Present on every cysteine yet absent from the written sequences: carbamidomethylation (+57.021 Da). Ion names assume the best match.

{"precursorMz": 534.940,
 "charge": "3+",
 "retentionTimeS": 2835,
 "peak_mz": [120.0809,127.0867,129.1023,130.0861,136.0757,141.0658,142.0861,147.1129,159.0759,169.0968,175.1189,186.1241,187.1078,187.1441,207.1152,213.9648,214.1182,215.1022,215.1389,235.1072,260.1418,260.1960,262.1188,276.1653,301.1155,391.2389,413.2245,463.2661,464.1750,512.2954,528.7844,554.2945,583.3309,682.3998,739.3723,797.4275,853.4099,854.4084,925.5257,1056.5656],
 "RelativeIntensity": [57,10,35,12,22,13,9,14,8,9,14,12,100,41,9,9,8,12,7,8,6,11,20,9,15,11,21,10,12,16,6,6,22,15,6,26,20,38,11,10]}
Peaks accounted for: [(120.0809, "immonium F"), (159.0759, "a2"), (175.1189, "y1"), (207.1152, "y3^2+"), (276.1653, "y2"), (413.2245, "y3"), (463.2661, "y8^2+"), (512.2954, "y4"), (528.7844, "y9^2+"), (583.3309, "y5"), (682.3998, "y6"), (797.4275, "y7"), (925.5257, "y8"), (1056.5656, "y9")]
Best candidate: ADFNVMKDVAVHTR
Assignment confidence: confident
Modified residues: none; Formula: C69H111N21O21S; Calculated mass: 1601.7984 Da; Intensity explained: 33%; Backbone bonds with an ion: 9 of 13; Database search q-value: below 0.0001; Source protein: Piwi (DPMN_150059, A0A9D4J1P3); Location: 464-477; Protein's organism: Dreissena polymorpha; Precursor neutral mass: 1601.798 Da; Residues the ladder does not order: A1-V5

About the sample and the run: The sample derives from Dreissena polymorpha. The sample was digested using trypsin. Data were collected on Q Exactive.